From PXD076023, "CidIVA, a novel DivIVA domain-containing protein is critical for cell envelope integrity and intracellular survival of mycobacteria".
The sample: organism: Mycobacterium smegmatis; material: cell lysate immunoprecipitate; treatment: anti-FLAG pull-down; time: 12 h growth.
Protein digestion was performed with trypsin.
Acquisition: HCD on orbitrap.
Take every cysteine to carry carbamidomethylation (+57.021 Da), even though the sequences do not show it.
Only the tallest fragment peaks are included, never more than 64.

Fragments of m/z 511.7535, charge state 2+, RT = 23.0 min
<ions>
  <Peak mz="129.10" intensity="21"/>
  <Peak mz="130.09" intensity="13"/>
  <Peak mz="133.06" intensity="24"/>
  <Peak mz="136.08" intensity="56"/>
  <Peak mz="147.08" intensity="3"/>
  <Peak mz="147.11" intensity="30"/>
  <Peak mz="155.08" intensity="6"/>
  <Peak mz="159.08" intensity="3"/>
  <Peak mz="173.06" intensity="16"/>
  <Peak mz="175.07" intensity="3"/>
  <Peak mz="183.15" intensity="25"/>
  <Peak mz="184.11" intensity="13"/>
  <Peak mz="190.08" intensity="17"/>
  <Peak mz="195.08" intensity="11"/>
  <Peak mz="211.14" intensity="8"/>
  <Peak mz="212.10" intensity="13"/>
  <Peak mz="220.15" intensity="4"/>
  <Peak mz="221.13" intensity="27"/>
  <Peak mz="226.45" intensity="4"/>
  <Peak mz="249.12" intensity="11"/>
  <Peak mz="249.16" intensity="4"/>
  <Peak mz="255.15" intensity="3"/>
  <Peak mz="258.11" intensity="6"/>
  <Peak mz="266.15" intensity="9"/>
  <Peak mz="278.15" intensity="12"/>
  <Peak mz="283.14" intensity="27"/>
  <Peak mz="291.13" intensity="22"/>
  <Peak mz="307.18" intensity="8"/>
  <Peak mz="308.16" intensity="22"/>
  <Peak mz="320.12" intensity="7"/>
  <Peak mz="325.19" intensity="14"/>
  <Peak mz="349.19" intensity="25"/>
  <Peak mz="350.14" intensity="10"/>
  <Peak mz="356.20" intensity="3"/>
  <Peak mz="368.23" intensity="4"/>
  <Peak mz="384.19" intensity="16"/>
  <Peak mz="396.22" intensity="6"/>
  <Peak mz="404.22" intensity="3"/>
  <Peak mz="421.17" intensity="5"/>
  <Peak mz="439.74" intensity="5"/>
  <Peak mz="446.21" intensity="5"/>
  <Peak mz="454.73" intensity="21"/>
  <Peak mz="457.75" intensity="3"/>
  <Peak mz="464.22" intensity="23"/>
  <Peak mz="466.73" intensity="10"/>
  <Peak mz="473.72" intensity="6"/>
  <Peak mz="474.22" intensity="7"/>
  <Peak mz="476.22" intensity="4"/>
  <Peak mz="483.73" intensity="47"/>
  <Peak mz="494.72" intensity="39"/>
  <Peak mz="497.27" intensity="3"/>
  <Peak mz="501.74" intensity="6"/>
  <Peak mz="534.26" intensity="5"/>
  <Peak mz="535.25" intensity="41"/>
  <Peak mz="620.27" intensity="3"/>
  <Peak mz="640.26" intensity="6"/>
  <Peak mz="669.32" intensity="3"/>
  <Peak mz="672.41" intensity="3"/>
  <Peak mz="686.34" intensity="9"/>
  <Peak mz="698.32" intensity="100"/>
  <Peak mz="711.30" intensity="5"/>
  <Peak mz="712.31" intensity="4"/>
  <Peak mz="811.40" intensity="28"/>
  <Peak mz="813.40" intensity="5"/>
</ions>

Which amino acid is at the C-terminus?
Lysine, written K.

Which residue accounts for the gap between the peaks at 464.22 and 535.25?
Measured gap 71.03 versus residue mass 71.04: a match to alanine (A).

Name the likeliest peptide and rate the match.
{"NPLYADAMK": "99%"}

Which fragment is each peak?
* 129.10 = y1-H2O+
* 130.09 = y1-NH3+
* 136.08 = imm Y
* 147.11 = y1+
* 183.15 = internal PL-CO
* 184.11 = a2+
* 195.08 = b2-NH3+
* 211.14 = internal PL
* 212.10 = b2+
* 258.11 = internal ADA
* 278.15 = y2+
* 307.18 = b3-H2O+
* 308.16 = b3-NH3+
* 325.19 = b3+
* 349.19 = y3+
* 350.14 = internal YAD
* 421.17 = internal YADA
* 446.21 = y4-H2O+
* 454.73 = y8++
* 464.22 = y4+
* 535.25 = y5+
* 698.32 = y6+
* 811.40 = y7+

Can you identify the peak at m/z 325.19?
What appears at m/z 325.19 is b3+, namely the first 3 residues (NPL), charge 1+.

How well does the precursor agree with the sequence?
Compared with the calculated m/z (511.7524), the error amounts to +2.1 ppm.